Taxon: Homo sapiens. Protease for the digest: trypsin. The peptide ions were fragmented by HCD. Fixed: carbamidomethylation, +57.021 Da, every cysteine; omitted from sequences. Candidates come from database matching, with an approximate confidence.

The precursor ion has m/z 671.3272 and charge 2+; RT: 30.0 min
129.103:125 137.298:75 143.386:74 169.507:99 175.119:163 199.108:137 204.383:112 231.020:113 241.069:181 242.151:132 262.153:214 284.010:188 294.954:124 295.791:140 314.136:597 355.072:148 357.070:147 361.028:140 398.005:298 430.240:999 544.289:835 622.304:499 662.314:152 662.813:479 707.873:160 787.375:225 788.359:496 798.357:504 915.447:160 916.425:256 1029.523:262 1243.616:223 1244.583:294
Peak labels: 175.119: y1, 262.153: y2, 430.240: y4, 544.289: y5, 787.375: y7, 199.108: b2, 314.136: b3, 798.357: b7, 662.314: precursor-H2O++, 662.813: precursor-NH3++, 242.151: internal-LQ
Sequence: (ac)-GVDLQENNPASR - 0.99
Mods: acetylation on the N-terminus
Backbone bonds with an ion: 7 of 11
From protein: Ras-related protein Rab-5C (RAB5C, P51148)
Protein's organism: Homo sapiens